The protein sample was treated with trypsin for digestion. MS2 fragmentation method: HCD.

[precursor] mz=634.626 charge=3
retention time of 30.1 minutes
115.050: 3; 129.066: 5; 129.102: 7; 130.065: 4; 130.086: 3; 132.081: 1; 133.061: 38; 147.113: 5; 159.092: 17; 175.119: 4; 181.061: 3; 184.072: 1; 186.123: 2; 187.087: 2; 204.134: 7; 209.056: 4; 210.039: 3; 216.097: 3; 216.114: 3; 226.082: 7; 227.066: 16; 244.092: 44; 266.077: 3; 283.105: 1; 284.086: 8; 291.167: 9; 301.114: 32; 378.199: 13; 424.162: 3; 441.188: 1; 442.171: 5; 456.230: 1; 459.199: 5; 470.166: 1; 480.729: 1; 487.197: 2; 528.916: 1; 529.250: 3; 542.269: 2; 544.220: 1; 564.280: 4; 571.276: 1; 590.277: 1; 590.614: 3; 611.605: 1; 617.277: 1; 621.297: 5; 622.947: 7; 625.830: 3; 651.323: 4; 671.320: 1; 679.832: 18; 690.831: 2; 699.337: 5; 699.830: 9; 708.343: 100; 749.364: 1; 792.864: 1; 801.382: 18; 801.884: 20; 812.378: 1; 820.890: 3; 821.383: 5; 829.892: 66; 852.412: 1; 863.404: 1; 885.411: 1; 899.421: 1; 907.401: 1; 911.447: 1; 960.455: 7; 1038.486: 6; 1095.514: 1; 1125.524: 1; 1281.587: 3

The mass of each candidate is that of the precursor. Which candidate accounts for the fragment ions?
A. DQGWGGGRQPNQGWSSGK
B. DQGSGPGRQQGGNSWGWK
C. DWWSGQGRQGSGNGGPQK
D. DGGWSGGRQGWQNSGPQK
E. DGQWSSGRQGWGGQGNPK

A
Totals of matched b and y ions: 20 for A, 6 for B, 2 for C, 1 for D and 5 for E.

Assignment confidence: 0.99
Ion assignments: GG internal = 115.050, y1-H2O = 129.102, y1-NH3 = 130.086, y1 = 147.113, imm(W) = 159.092, y2-H2O = 186.123, y2 = 204.134, a2 = 216.097, b2-H2O = 226.082, b2-NH3 = 227.066, b2 = 244.092, b3-H2O = 283.105, b3-NH3 = 284.086, y3 = 291.167, b3 = 301.114, y4 = 378.199, a4 = 459.199, b4-NH3 = 470.166, y9^2 = 480.729, b4 = 487.197, b5 = 544.220, y5 = 564.280, y6 = 621.297, y12^2 = 651.323, y13-NH3^2 = 671.320, y13^2 = 679.832, y14-H2O^2 = 699.337, y14-NH3^2 = 699.830, y14^2 = 708.343, y7 = 749.364, y15-NH3^2 = 792.864, y15^2 = 801.382, y15^2 13C = 801.884, y16-H2O^2 = 820.890, y16-NH3^2 = 821.383, y16^2 = 829.892, y8 = 863.404, y17-NH3^2 = 885.411, y9 = 960.455, b12 = 1281.587